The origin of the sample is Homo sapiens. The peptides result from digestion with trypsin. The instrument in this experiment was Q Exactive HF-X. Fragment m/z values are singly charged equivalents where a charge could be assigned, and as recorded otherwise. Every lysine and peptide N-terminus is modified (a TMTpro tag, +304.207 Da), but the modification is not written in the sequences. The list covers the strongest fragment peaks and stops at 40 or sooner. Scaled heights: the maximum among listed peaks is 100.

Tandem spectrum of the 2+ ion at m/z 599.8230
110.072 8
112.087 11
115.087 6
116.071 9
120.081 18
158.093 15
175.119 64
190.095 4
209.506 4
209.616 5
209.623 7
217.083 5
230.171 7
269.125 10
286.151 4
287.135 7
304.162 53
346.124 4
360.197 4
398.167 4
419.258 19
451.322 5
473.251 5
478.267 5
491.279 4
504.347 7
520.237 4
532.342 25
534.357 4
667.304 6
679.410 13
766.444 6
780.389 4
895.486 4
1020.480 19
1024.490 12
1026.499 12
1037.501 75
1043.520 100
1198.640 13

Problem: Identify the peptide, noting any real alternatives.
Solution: NLFSEER
Certainty: secure
Alternative assignments: n/a

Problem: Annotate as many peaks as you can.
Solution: imm R-NH3 (112.09), imm F (120.08), y1-NH3 (158.09), y1 (175.12), SE internal (217.08), y2-H2O (286.15), y2-NH3 (287.14), y2 (304.16), SEE internal (346.12), b1 (419.26), a2 (504.35), y4 (520.24), b2 (532.34), y5 (667.30), b3 (679.41), b4 (766.44), y6 (780.39), b5 (895.49), precursor (1198.64)

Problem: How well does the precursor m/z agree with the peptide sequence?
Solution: The calculated m/z is 599.8230, so the error is 0.0 ppm.